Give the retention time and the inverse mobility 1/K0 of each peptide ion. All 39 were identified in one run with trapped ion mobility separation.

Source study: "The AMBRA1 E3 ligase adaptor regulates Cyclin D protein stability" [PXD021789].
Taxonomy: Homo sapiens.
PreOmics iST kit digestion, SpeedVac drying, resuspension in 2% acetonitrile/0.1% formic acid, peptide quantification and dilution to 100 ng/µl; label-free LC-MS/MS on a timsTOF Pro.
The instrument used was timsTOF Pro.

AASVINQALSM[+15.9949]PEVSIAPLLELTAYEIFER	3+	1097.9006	47.0	1.130
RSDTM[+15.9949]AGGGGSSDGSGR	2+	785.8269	1.3	0.991
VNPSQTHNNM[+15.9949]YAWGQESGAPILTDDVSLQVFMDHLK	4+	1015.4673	33.6	1.133
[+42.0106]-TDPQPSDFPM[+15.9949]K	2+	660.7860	7.2	0.972
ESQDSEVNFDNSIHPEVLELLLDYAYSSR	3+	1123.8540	40.9	1.118
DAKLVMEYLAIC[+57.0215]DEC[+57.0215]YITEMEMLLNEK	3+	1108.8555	43.7	1.108
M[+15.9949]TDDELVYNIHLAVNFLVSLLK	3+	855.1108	47.1	1.084
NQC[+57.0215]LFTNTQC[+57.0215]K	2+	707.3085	10.4	0.989
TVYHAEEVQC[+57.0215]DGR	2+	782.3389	6.7	1.022
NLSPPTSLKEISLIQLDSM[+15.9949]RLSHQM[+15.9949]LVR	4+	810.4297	35.9	1.044
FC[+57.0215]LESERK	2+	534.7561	7.3	0.877
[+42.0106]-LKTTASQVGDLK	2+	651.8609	15.1	0.985
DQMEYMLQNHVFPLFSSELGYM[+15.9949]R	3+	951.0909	35.1	1.012
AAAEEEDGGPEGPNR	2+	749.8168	3.8	0.962
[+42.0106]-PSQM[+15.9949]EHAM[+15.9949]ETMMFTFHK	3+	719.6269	23.4	0.969
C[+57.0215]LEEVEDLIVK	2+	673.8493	24.1	0.985
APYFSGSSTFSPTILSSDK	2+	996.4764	24.6	1.163
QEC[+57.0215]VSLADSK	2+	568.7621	7.2	0.905
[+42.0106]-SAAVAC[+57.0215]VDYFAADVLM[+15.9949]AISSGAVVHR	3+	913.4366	47.0	1.163
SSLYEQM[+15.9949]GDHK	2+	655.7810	1.3	0.940
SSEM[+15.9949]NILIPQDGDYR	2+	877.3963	18.4	1.091
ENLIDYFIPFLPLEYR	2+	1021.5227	44.5	1.197
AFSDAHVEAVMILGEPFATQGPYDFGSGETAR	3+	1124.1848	32.5	1.101
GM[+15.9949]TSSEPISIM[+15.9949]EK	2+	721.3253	11.3	0.985
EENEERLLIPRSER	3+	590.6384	29.2	0.952
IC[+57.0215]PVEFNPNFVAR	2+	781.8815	23.5	1.036
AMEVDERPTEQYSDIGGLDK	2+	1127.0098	17.7	1.252
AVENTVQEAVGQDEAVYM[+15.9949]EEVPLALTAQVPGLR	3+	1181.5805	33.8	1.129
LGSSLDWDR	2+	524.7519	15.2	0.858
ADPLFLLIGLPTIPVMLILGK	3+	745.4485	47.2	1.022
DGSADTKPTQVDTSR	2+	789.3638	3.8	1.022
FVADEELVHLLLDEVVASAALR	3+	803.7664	45.2	0.961
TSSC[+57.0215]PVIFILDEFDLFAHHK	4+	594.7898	40.6	0.861
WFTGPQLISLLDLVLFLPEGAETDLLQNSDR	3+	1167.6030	47.2	1.144
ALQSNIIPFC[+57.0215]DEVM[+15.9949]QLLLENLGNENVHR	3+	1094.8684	39.3	1.233
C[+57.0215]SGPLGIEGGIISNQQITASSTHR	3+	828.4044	21.6	1.036
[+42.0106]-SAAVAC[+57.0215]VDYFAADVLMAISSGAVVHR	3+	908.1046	47.1	1.160
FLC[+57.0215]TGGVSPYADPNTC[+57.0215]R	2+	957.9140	18.1	1.137
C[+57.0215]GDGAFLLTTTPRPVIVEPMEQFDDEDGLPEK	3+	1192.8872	31.1	1.154